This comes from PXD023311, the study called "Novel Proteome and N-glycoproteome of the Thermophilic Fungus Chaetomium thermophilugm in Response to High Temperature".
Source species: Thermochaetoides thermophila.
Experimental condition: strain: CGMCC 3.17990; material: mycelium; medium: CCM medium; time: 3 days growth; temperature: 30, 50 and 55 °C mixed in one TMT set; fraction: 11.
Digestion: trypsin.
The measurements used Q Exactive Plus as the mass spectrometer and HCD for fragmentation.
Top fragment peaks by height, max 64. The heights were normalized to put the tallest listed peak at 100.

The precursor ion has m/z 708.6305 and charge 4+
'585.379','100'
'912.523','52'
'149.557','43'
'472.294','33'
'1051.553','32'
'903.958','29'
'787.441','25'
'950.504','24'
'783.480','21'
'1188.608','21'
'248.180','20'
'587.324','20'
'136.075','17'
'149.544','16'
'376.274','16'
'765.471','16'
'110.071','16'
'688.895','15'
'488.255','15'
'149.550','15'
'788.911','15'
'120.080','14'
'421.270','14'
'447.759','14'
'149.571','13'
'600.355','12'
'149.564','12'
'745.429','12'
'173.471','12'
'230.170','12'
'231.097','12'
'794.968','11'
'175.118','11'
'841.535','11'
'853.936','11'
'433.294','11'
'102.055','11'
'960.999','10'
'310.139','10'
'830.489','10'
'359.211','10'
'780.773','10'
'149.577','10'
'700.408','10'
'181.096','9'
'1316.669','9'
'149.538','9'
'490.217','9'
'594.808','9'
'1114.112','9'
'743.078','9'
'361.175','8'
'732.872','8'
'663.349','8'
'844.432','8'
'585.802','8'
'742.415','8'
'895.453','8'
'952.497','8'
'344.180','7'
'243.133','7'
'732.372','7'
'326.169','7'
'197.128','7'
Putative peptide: (tmt)-ELLPTEITELFQHTYSLVQNAR
How sure: firm, 99%
Other candidates: none in contention
Chemical formula: C125[13C]4H204N31[15N]O39; Calculated mass: 2830.5068 Da; Precursor mass error: -4.9 ppm; Explained intensity: 60%; Protein: 2-isopropylmalate synthase (CTHT_0012270, G0S142); Taxon: Chaetomium thermophilum; Order not shown by the fragments: P4-T5, T8-E9, Q19-A21
Ions assigned: [(175.118, "y1"), (488.255, "y4"), (587.324, "y5"), (700.408, "y6"), (787.441, "y7"), (950.504, "y8"), (1051.553, "y9"), (1188.608, "y10"), (594.808, "y10^2"), (1316.669, "y11"), (732.372, "y12^2"), (788.911, "y13^2"), (903.958, "y15^2"), (359.211, "b1"), (472.294, "b2"), (585.379, "b3"), (783.480, "b5"), (912.523, "b6"), (585.802, "y10-H2O^2"), (844.432, "y14-H2O^2"), (895.453, "y15-NH3^2"), (765.471, "b5-H2O"), (231.097, "internal TE"), (243.133, "internal EI"), (326.169, "internal TEI-H2O"), (344.180, "internal TEI"), (102.055, "E immonium"), (110.071, "H immonium"), (120.080, "F immonium"), (136.075, "Y immonium"), (230.170, "intact tag"), (732.872, "y12^2+i")]